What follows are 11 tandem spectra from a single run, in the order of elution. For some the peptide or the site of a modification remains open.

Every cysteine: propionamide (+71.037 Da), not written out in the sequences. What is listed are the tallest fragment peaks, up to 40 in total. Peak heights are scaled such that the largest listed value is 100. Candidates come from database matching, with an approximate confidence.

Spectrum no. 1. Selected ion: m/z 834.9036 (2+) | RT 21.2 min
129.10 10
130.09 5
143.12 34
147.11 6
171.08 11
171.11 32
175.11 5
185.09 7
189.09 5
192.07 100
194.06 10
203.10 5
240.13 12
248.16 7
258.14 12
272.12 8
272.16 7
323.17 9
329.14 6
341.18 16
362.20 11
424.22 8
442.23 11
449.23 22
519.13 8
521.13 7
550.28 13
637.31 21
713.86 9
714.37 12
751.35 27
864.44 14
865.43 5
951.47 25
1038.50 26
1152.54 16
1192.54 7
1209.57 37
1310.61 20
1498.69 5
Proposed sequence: GLSTTGNSSLNSTSNTK
ID confidence: 99%
Mods: none
Intensity explained: 69%
Backbone bonds with an ion: 15 of 16
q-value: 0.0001
Fragment annotation:
y(1) +K	147.11
y(2) +T	248.16
y(3) +N	362.20
y(4) +S	449.23
y(5) +T	550.28
y(6) +S	637.31
y(7) +N	751.35
y(8) +L	864.44
y(9) +S	951.47
y(10) +S	1038.50
y(11) +N	1152.54
y(12) +G	1209.57
y(13) +T	1310.61
y(15) +ST	1498.69
b(2) +GL	171.11
b(3) +S	258.14
y(1)-H2O	129.10
y(1)-NH3	130.09
y(12)-NH3	1192.54
b(3)-H2O	240.13
b(4)-H2O	341.18
b(5)-H2O	442.23
a(2)	143.12
int(ST-H2O)	171.08
int(TT-CO)	175.11
int(TT-H2O)	185.09
int(ST)	189.09
int(TT)	203.10

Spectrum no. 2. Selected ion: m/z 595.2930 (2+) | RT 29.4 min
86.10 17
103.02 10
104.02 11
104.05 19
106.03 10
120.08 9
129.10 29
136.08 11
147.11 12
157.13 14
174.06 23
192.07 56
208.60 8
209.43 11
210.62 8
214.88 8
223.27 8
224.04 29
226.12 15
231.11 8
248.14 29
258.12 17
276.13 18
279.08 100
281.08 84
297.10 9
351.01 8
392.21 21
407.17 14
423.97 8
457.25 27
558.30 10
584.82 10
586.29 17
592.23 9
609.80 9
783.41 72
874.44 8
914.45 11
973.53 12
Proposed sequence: QFMPQTPAGGR
ID confidence: 90%
Mods: none
Intensity explained: 35%
Backbone bonds with an ion: 4 of 10
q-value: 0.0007
Fragment annotation:
y(5)	457.25
y(6) +T	558.30
y(8) +PQ	783.41
y(8)²⁺	392.21
y(9) +M	914.45
b(2) +QF	276.13
b(3) +M	407.17
b(2)-H2O	258.12
a(2)	248.14
parent-H2O²⁺	586.29
int(PAG)	226.12
imm(M)	104.05
imm(F)	120.08

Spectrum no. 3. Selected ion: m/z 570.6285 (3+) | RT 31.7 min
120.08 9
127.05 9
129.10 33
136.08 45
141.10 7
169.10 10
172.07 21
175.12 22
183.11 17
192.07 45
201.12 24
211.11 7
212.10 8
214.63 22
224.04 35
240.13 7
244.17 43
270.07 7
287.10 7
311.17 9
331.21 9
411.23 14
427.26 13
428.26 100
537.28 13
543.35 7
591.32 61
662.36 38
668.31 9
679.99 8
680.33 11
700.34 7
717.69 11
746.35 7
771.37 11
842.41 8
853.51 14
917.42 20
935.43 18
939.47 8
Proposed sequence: EVNVHGQGNLAYPGVR
ID confidence: 90%
Mods: none
Intensity explained: 53%
Backbone bonds with an ion: 6 of 15
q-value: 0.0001
Fragment annotation:
y(1) +R	175.12
y(3) +GV	331.21
y(4) +P	428.26
y(4)²⁺	214.63
y(5) +Y	591.32
y(6) +A	662.36
b(9)	935.43
y(4)-NH3	411.23
b(2)-H2O	211.11
b(7)-H2O	746.35
b(9)-H2O	917.42
a(2)	201.12
int(GN)	172.07
imm(Y)	136.08

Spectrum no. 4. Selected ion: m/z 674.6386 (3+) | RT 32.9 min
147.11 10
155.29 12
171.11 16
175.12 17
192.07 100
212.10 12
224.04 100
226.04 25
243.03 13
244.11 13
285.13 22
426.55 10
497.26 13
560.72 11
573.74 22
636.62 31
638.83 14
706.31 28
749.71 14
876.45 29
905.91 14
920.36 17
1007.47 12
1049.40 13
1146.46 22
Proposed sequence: GGPPCKPPAPEDEDEAWR
ID confidence: 90%
Mods: only the fixed ones
Intensity explained: 35%
Backbone bonds with an ion: 7 of 17
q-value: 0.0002
Fragment annotation:
y(1) +R	175.12
y(7)	920.36
y(8) +E	1049.40
y(9) +P	1146.46
y(9)²⁺	573.74
y(12)²⁺ +PPA	706.31
y(15)²⁺ +PCK	905.91
y(16)³⁺ +P	636.62
b(3) +GGP	212.10
b(9)	876.45

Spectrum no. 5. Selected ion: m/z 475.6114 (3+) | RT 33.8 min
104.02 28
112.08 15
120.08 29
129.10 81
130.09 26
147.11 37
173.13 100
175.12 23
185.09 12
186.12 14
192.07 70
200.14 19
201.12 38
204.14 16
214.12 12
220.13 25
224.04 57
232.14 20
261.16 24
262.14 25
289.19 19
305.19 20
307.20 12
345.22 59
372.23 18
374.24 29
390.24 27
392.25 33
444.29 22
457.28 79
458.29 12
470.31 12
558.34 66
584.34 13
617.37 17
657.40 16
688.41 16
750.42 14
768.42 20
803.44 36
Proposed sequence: SLAKPSPSVNVLGR
ID confidence: 99%
Mods: none
Intensity explained: 32%
Backbone bonds with an ion: 8 of 13
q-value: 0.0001
Fragment annotation:
y(1) +R	175.12
y(2) +G	232.14
y(3) +L	345.22
y(4) +V	444.29
y(5) +N	558.34
y(6) +V	657.40
b(2) +SL	201.12
b(6)	584.34
b(8) +PS	768.42
b(8)-H2O	750.42
a(2)	173.13

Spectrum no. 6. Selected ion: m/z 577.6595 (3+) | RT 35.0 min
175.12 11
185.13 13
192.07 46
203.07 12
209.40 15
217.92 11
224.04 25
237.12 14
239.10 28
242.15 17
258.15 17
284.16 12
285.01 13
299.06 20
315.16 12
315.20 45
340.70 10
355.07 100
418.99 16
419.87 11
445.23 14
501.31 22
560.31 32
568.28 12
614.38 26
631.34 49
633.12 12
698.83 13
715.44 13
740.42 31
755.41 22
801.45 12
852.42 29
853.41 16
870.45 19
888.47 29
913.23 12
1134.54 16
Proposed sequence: KATSLLTQSGLASSAPAK
ID confidence: 90%
Mods: none
Intensity explained: 33%
Backbone bonds with an ion: 8 of 17
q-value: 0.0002
Fragment annotation:
y(3) +PAK	315.20
y(6) +SSA	560.31
y(7) +A	631.34
y(9) +GL	801.45
y(10) +S	888.47
b(5)	501.31
b(6) +L	614.38
b(7) +T	715.44
b(3)-NH3	284.16
b(5)-H2O²⁺	242.15
int(SGL)	258.15

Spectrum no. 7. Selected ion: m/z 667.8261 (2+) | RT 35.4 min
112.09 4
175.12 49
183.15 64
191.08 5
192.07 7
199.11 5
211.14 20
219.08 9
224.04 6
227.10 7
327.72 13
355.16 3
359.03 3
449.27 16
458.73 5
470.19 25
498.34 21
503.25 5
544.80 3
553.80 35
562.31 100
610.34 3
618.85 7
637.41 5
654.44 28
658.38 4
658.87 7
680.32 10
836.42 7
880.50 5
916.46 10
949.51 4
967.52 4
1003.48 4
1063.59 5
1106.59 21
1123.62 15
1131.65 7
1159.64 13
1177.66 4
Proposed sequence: SMLSPSGSCGPIK
ID confidence: 90%
Mods: only the fixed ones
Intensity explained: 6%
Backbone bonds with an ion: 3 of 12
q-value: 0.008
Fragment annotation:
y(9)	916.46
y(9)²⁺	458.73
y(10) +S	1003.48
b(2) +SM	219.08
a(2)	191.08

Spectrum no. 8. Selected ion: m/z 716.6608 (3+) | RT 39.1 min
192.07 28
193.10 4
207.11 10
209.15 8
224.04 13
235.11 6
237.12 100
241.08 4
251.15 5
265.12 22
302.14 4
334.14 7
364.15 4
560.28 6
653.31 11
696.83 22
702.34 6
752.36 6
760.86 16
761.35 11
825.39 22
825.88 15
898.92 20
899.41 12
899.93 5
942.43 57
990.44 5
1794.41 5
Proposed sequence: TYSFEQSWSSSRPASQSGR
ID confidence: 90%
Mods: none
Intensity explained: 70%
Backbone bonds with an ion: 7 of 18
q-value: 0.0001
Fragment annotation:
y(11)²⁺	560.28
y(12)²⁺ +W	653.31
y(13)²⁺ +S	696.83
y(14)²⁺ +Q	760.86
y(15)²⁺ +E	825.39
y(16)²⁺ +F	898.92
y(17)²⁺ +S	942.43
b(2) +TY	265.12
y(3)-NH3	302.14
b(3)-H2O	334.14
a(2)	237.12
int(SF-CO)	207.11
int(SF)	235.11

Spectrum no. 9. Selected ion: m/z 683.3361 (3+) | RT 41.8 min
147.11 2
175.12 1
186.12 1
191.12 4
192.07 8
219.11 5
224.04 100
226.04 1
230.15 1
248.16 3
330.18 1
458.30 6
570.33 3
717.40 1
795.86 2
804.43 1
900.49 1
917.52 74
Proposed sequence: FAEGKLFEETGHEDPITK
ID confidence: 60%
Fragment annotation:
y(1) +K	147.11
y(2) +T	248.16
y(4) +PI	458.30
b(2) +FA	219.11
b(14)²⁺	795.86
y(2)-H2O	230.15
a(2)	191.12

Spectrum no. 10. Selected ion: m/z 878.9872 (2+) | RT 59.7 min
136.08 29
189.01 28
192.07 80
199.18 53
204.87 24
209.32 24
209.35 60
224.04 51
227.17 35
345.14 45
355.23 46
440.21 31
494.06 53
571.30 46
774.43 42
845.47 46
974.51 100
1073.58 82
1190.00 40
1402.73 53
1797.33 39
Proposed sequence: ILQTDIVEAVDIASAAK
ID confidence: 90%
Mods: none
Intensity explained: 54%
Backbone bonds with an ion: 7 of 16
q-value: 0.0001
Fragment annotation:
y(8)	774.43
y(9) +A	845.47
y(10) +E	974.51
y(11) +V	1073.58
y(14) +TDI	1402.73
b(2) +IL	227.17
b(3) +Q	355.23
b(5) +TD	571.30
a(2)	199.18
int(QTD)	345.14

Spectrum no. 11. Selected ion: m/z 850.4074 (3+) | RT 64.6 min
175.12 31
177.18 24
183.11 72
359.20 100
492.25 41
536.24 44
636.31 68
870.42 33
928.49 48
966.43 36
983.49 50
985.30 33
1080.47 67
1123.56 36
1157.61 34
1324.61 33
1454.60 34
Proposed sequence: GHFAELSQLLEMLNDSQYNPSR
ID confidence: 90%
Mods: none
Intensity explained: 58%
Backbone bonds with an ion: 8 of 21
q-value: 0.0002
Fragment annotation:
y(1) +R	175.12
y(3) +PS	359.20
y(5) +YN	636.31
y(8) +DSQ	966.43
y(9) +N	1080.47
y(11) +ML	1324.61
b(8)	870.42
b(9) +L	983.49
b(9)²⁺	492.25

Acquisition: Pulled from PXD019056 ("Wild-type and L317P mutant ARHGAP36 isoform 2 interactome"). The material is from Mus musculus. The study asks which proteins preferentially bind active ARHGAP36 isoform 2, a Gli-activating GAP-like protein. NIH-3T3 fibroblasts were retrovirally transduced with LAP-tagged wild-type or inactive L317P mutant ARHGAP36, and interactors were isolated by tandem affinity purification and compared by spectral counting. The sample: strain: NIH-3T3; material: fibroblast cells; treatment: retroviral transduction of ARHGAP36-LAP; time: 24 hours after transduction; medium: DMEM with 10% calf serum; extract: LAP tandem affinity purification (anti-GFP and S-protein beads), on-bead digest. Proteolysis was carried out with trypsin.